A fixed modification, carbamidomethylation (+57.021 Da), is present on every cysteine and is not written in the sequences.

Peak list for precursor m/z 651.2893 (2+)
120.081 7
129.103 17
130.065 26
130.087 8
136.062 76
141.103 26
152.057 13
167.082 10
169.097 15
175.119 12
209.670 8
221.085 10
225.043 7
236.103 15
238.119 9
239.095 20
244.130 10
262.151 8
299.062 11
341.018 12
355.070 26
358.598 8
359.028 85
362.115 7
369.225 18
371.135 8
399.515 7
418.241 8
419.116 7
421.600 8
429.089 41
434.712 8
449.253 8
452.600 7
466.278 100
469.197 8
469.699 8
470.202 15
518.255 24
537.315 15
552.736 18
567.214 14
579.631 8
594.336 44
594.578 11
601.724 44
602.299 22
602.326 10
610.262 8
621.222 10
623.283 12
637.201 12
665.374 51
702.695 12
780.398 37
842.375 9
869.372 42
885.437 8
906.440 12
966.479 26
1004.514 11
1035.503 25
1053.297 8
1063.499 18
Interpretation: APS[Phospho]WDAGAPPPR
Estimated confidence: 0.99
Modifications: phosphorylation on S3; Elemental formula: C55H81N16O19P; Theoretical neutral mass: 1300.5602 Da; Precursor mass error: +3.0 ppm; Protein: G protein-regulated inducer of neurite outgrowth 1 (Gprin1, Q3UNH4); Residues: 712-723; Neutral mass: 1300.564 Da
Peak identities: 141.10 a2; 169.10 b2; 175.12 y1; 238.12 b3-H3PO4; 369.23 y3; 449.25 y4-NH3; 466.28 y4; 518.26 y10-H3PO4++; 537.32 y5; 594.34 y6; 602.30 prec-H3PO4++; 610.26 b6-H3PO4; 637.20 b5; 665.37 y7; 780.40 y8; 966.48 y9; 1035.50 y10-H3PO4

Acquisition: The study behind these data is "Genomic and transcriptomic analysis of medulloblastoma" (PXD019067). The analysed material came from Mus musculus. Conditions of this sample: material: cerebellar neural progenitor cells (primary culture); extract: phosphopeptides. Enzyme used for proteolysis: trypsin. MS/MS acquired on LTQ Orbitrap Elite.